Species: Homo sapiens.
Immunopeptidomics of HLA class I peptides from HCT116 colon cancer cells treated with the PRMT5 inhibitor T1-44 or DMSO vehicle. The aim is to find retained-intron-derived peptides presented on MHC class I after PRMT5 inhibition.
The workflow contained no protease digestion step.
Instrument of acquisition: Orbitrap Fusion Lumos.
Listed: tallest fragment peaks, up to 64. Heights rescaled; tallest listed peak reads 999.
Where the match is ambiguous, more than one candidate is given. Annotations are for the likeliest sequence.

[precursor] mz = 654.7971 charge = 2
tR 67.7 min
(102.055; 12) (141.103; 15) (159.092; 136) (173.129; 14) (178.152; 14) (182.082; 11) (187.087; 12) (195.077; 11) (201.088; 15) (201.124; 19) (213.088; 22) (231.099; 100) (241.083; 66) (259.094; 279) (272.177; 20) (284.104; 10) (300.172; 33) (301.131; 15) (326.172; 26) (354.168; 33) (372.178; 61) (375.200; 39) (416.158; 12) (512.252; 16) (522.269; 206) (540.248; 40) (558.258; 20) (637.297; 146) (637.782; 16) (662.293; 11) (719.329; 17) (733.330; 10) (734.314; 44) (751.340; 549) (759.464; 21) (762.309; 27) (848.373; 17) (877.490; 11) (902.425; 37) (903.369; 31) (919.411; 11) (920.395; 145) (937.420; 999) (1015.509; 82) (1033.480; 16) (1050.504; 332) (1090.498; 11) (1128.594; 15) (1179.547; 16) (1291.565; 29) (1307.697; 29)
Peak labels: 375.200 y3 +REA, 522.269 y4 +F, 637.297 y5 +D, 751.340 y6 +N, 937.420 y7 +W, 1050.504 y8 +I, 1179.547 y9 +E, 259.094 b2 +EE, 372.178 b3 +I, 558.258 b4 +W, 1090.498 b8, 201.088 y2-H2O, 733.330 y6-H2O, 734.314 y6-NH3, 919.411 y7-H2O, 920.395 y7-NH3, 1033.480 y8-NH3, 241.083 b2-H2O, 354.168 b3-H2O, 540.248 b4-H2O, 102.055 a1, 231.099 a2, 272.177 int. IW-CO, 300.172 int. IW, 301.131 int. WN, 416.158 int. WND, 159.092 imm W
Interpretation: EEIWNDFREA [secure]
Error: +1.1 ppm | Matched intensity: 87% | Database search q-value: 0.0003 | Source protein: Methionine aminopeptidase 2 (METAP2, P50579) | Protein positions: 163-172 | Species: Homo sapiens | Order not fixed by the main ion series: E9-A10